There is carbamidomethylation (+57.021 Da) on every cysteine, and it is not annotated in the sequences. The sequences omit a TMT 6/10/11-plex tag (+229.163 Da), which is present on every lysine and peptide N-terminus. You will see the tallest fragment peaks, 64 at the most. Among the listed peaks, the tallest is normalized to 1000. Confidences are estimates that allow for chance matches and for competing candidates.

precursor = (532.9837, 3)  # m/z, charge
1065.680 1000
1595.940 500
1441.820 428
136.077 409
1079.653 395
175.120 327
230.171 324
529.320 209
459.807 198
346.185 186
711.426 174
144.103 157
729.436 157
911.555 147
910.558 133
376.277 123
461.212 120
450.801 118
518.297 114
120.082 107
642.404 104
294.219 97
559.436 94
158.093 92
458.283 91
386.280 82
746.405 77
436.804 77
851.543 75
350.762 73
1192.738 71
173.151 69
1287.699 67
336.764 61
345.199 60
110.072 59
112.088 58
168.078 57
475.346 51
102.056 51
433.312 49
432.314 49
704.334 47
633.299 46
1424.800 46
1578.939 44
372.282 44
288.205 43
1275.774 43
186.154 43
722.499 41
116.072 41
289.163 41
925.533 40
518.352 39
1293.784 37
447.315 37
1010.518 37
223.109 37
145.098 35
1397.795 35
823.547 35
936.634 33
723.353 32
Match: KYTIDLTER
Posterior probability: 99%
Mods: only the fixed ones | Molecular formula: C66[13C]8H123N15[15N]2O21 | Precursor error: +0.3 ppm | Share of listed intensity explained: 31% | Bond coverage: 6 of 8 | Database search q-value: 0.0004 | Protein's organism: Cupriavidus necator | Residues whose order the peaks leave open: Y2-T3, I4-D5
Annotation:
136.077	imm. Y
1079.653	b5
175.120	y1
230.171	intact tag
518.297	y4
294.219	b1²⁺
559.436	a1
158.093	y1-NH3
746.405	y6
851.543	b3
1192.738	b6
112.088	imm. R-NH3
102.056	imm. E
1275.774	b7-H2O
722.499	a2
1293.784	b7
1010.518	y8
823.547	a3

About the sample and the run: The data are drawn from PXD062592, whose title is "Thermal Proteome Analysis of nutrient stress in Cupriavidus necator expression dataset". The sample was taken from Cupriavidus necator H16. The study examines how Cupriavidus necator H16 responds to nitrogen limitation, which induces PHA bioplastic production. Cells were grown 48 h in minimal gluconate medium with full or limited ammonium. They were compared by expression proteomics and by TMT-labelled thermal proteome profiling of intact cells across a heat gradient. The sample: strain: H16; material: cells. The protease here was trypsin. Note that the instrument was Q Exactive. Note that fragments of known charge are reported as if singly charged.